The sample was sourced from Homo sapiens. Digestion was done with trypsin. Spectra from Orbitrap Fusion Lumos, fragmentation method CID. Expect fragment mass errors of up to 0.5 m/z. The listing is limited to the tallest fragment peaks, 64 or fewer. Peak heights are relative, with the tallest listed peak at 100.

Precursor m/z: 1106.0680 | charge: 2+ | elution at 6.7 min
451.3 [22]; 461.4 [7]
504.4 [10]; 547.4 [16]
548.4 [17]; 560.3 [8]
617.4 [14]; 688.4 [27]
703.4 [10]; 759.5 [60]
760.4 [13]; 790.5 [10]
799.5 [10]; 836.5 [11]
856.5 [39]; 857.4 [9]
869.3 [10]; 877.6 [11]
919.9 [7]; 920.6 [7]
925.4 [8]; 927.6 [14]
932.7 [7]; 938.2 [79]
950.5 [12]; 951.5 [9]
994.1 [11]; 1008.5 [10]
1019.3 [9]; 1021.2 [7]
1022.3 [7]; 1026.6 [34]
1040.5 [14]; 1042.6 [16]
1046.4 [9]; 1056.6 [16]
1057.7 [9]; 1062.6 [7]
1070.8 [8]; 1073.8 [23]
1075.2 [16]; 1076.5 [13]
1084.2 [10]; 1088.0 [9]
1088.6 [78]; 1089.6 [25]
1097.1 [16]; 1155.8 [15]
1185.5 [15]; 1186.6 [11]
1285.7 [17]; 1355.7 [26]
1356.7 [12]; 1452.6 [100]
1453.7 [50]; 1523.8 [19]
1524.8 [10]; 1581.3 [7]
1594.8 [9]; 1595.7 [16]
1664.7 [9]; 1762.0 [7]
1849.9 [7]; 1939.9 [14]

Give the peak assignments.
799.5 y8+ | 1056.6 y11+ | 1185.5 y12+ | 1452.6 y15+ | 1523.8 y16+ | 1594.8 y17+ | 617.4 b3+ | 688.4 b4+ | 759.5 b5+ | 927.6 b7+ | 1026.6 b8+ | 1155.8 b9+ | 1939.9 b18+ | 1008.5 b8-H2O+ | 461.4 a2+ | 856.5 y9+ or b6+ | 1355.7 b11+ or y14+ | 1097.1 precursor-H2O++ | 760.4 b5+ iso1 | 1057.7 y11+ iso1 | 1186.6 y12+ iso1 | 1453.7 y15+ iso1 | 1524.8 y16+ iso1

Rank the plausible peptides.
(tmtpro)-PSQAAPAVEAEGPGSSQAPR, near certain, 99%

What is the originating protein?
Alpha-taxilin (TXLNA, P40222), residues 34 to 53.

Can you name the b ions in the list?
b3, b4, b5, b7, b8, b9 and b18.

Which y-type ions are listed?
y8, y11, y12, y15, y16 and y17.

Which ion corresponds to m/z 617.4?
Assignment for m/z 617.4: b3+, i.e. the first 3 residues (PSQ), charge 1+.